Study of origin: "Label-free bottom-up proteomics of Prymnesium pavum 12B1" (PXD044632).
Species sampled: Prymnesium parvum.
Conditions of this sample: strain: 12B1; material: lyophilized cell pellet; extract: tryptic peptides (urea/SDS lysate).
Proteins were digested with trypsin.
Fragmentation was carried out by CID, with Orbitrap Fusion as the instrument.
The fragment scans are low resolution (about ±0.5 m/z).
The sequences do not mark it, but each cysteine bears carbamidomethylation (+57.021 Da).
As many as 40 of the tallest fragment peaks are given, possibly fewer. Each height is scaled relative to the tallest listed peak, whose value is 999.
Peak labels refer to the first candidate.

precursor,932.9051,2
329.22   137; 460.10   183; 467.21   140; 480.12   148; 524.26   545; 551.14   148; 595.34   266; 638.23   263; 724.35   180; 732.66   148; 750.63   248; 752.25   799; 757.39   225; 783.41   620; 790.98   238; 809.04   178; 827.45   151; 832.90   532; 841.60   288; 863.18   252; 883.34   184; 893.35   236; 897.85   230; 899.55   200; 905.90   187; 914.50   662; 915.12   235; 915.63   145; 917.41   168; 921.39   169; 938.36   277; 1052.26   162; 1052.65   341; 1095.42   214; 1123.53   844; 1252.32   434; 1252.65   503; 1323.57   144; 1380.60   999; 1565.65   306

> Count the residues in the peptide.
A total of 18 residues.

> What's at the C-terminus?
The residue is lysine (K).

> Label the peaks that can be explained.
mz,ion
480.12,y4
551.14,y5 +A
638.23,y6 +S
752.25,y7 +N
938.36,y8 +W
1052.65,y9 +N
1123.53,y10 +A
1252.65,y11 +E
1323.57,y12 +A
1380.60,y13 +G
1565.65,y15 +GQ
783.41,y15(2+)
832.90,y16(2+) +V
921.39,y8-NH3
467.21,b5-H2O
524.26,b6-H2O
595.34,b7-H2O
724.35,b8-H2O
1095.42,b11-H2O
329.22,a4

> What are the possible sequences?
EAVGQGAEANWNSASMDK, probability 0.99

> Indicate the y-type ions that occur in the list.
y4, y5, y6, y7, y8, y9, y10, y11, y12, y13, y15 and y16.